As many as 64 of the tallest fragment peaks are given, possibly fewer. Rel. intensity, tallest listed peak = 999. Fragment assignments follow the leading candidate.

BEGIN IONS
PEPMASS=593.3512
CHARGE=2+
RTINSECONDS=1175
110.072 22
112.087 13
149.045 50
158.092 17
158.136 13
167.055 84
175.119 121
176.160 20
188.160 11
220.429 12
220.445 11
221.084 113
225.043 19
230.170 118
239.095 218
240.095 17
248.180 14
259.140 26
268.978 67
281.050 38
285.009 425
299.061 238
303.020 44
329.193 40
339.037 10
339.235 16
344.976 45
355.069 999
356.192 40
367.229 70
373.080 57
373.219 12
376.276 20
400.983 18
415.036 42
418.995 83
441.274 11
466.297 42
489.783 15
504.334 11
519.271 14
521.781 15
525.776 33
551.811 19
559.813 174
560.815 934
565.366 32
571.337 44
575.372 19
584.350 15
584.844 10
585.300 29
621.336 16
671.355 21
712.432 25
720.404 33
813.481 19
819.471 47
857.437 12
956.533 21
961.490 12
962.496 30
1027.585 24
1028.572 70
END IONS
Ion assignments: {"immonium H": 110.072, "immonium R-NH3": 112.087, "y1-NH3": 158.092, "y1": 175.119, "whole tag": 230.170, "y2-NH3": 259.140, "a1": 339.235, "y3-NH3": 356.192, "b1": 367.229, "y3": 373.219, "b2": 466.297, "b3": 565.366, "precursor-H2O²⁺": 584.350, "y5": 621.336, "b4": 712.432, "y6": 720.404, "b5": 813.481, "y7": 819.471}
Ranking:
* [TMT6plex]-HVVFTPTR [90%]
PTMs: a TMT 6/10/11-plex tag on the N-terminus | Formula: C52[13C]4H89N14[15N]O13 | Monoisotopic mass: 1184.6869 Da | Share of listed intensity explained: 14% | Precursor neutral mass: 1184.688 Da | Stretches of unproven order: P6-T7

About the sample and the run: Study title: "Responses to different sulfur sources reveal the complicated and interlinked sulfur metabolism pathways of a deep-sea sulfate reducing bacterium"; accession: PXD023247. The biological material was derived from Oceanidesulfovibrio marinus. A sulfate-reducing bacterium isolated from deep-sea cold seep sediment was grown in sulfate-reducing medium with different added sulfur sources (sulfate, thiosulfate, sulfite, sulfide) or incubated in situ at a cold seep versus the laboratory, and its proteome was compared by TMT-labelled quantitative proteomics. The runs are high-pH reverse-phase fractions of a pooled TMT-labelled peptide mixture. Experimental condition: run type: fraction series; strain: CS1; material: cells. The proteins were cleaved with trypsin. The mass spectrometer used was Q Exactive Plus, with HCD as the fragmentation method.